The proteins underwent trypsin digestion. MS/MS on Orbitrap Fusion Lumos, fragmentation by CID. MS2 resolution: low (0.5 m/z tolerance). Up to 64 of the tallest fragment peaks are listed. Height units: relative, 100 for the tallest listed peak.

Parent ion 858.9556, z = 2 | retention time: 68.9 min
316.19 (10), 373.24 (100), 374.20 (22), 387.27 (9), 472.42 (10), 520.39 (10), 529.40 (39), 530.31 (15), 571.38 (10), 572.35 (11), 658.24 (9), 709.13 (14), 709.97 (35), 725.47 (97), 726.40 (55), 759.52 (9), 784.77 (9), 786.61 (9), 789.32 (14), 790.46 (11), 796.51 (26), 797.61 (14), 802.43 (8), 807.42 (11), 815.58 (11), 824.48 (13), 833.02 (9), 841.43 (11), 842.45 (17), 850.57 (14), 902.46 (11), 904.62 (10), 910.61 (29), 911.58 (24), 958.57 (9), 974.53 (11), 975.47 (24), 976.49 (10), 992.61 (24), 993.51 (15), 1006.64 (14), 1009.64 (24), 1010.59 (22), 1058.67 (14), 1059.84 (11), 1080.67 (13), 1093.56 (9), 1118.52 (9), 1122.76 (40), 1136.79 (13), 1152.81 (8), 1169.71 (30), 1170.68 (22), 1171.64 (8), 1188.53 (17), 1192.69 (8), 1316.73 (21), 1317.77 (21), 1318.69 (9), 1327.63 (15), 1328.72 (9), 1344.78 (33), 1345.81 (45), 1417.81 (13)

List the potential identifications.
- WTLFC[+57.0215]VNAPVGVPTR 0.90

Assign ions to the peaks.
y3 or a3 373.24, y4 472.42, a4 520.39, y5 529.40, y7 725.47, y7 13C 726.40, y8 796.51, y8 13C 797.61, b6 807.42, y9 910.61, b8-18 974.53, b8-17 975.47, b8-17 13C 976.49, b8 or y10-17 992.61, y10 1009.64, y11 1169.71, b10 1188.53, y12 1316.73, y12 13C 1317.77, b12-17 1327.63, b12-17 13C 1328.72, b12 1344.78

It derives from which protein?
Acetyl-CoA hydrolase (H641_01426, U1F2P7), residues 45 to 59; the same sequence is also encoded elsewhere (other genes: 1).

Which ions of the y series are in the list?
y4, y5, y7, y8, y9, y10, y11 and y12.

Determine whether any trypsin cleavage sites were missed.
No missed sites.

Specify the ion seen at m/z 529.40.
The ion at m/z 529.40 is y5, corresponding to the last 5 residues (GVPTR), charge 1+.